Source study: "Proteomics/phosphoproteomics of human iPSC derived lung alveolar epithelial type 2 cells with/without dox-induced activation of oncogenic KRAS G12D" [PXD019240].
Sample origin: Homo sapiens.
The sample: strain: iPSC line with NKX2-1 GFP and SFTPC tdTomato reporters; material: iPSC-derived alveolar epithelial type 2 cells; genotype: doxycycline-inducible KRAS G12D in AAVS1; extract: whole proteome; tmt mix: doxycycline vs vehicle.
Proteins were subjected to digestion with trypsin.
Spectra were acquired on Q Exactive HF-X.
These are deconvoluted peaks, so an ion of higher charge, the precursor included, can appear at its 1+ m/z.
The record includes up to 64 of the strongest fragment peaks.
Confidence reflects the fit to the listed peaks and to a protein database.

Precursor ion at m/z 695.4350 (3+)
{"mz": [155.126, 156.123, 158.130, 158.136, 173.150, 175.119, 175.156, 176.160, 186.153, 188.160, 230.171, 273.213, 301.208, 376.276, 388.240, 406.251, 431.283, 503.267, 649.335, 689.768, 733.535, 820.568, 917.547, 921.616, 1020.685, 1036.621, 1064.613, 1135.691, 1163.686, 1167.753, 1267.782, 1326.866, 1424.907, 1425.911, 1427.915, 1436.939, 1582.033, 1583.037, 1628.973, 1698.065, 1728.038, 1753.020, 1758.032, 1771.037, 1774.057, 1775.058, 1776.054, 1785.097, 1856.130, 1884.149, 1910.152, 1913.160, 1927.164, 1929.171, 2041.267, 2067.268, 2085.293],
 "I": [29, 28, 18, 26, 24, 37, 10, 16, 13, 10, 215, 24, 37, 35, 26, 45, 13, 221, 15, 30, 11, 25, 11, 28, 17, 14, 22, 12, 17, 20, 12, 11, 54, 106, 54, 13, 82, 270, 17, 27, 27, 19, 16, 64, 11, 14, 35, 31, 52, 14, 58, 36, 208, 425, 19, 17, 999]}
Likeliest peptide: [TMT6plex]-ASN[Deamidated]GK[TMT6plex]FVTSK[TMT6plex]K[TMT6plex]
Probability correct: 0.99
PTMs: a TMT 6/10/11-plex tag on the N-terminus, deamidation on N3, a TMT 6/10/11-plex tag on K5, a TMT 6/10/11-plex tag on K10 and a TMT 6/10/11-plex tag on K11 | Molecular formula: C83[13C]16H166N18[15N]4O25 | Calculated monoisotopic mass: 2083.2813 Da | Intensity explained: 23% | Bonds covered: 9 of 10 | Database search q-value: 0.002 | Protein: Fascin (FSCN1, Q16658) | Location: 349-359 | Neutral mass: 2083.283 Da | Residues whose order the peaks leave open: G4-K5
Peak annotations: b3 = 503.267; tag ion = 230.171; y8 = 1582.033; b1 = 301.208; y1 = 376.276; precursor-NH3 3+ = 689.768; y4 = 921.616; b2 = 388.240; y3 = 820.568; a1 = 273.213; b6 = 1064.613; y6 = 1167.753; y5 = 1020.685; b7 = 1163.686; a6 = 1036.621; a7 = 1135.691; b5 = 917.547; y2 = 733.535